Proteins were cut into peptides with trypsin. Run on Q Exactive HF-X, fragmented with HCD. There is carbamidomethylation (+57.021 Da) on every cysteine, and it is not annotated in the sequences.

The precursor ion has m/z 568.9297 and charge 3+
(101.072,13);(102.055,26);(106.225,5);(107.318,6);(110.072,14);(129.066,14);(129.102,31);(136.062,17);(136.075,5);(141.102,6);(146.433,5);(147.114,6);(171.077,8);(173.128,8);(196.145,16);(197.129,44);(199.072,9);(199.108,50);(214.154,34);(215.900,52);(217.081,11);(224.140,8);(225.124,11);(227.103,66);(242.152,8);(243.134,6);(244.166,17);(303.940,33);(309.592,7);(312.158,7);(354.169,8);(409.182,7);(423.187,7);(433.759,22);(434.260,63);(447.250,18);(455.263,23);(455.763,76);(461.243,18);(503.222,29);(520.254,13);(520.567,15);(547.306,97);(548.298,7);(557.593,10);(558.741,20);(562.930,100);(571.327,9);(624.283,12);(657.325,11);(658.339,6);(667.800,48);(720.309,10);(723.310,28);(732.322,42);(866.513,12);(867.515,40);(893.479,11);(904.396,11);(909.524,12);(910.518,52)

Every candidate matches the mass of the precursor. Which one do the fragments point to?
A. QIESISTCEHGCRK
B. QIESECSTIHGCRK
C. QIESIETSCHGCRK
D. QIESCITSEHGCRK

Option C: QIESIETSCHGCRK. How many b and y ions does each candidate match? 7 for A, 6 for B, 9 for C and 6 for D.

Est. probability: 99%
Ion assignments: a1+ at 101.07 | imm E at 102.06 | imm H at 110.07 | y1-H2O+ at 129.10 | y1+ at 147.11 | a2+ at 214.15 | b2-H2O+ at 224.14 | b2-NH3+ at 225.12 | b2+ at 242.15 | b3-NH3+ at 354.17 | y6++ at 409.18 | y8++ at 503.22 | y9-H2O++ at 558.74 | parent-H2O+++ at 562.93 | y10++ at 624.28 | y5+ at 657.33 | y11++ at 667.80 | y12-H2O++ at 723.31 | y12++ at 732.32 | y7+ at 904.40